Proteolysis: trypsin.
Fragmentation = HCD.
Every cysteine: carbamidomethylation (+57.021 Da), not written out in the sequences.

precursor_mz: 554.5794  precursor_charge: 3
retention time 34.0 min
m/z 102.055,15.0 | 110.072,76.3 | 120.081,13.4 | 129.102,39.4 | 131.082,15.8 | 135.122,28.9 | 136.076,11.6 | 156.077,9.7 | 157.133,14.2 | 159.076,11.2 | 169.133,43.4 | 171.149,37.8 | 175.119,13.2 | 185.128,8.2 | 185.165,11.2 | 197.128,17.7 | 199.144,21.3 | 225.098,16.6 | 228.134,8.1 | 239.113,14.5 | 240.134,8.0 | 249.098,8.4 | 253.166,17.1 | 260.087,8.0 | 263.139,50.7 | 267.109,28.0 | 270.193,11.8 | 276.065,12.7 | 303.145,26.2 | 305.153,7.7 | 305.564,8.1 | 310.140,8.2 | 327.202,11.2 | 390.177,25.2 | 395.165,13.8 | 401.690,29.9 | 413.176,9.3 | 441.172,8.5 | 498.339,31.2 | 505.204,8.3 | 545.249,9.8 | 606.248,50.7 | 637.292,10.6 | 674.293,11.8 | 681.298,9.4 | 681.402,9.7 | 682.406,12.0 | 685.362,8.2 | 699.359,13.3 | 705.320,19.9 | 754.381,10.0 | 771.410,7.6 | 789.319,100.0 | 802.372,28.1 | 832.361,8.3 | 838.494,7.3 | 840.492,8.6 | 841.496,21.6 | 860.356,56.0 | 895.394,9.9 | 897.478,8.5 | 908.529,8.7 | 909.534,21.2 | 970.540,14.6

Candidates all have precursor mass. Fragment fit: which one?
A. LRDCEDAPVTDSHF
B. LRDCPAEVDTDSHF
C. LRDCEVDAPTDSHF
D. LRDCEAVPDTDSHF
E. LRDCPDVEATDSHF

A, peptide LRDCEDAPVTDSHF. Matching the b and y ions to the spectrum gives 13 for A, 6 for B, 7 for C, 7 for D and 6 for E.

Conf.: almost certain
Fragment annotation: 102.055 -> immonium E | 110.072 -> immonium H | 120.081 -> immonium F | 169.133 -> int. PV-CO | 197.128 -> int. PV | 225.098 -> int. SH | 253.166 -> b2-NH3 | 270.193 -> b2 | 276.065 -> int. DC | 303.145 -> y2 | 390.177 -> y3 | 395.165 -> b6²⁺ | 401.690 -> y7²⁺ | 441.172 -> int. TDSH | 505.204 -> y4 | 545.249 -> b4 | 606.248 -> y5 | 637.292 -> int. PVTDSH | 674.293 -> b5 | 705.320 -> y6 | 789.319 -> b6 | 802.372 -> y7 | 832.361 -> a7 | 860.356 -> b7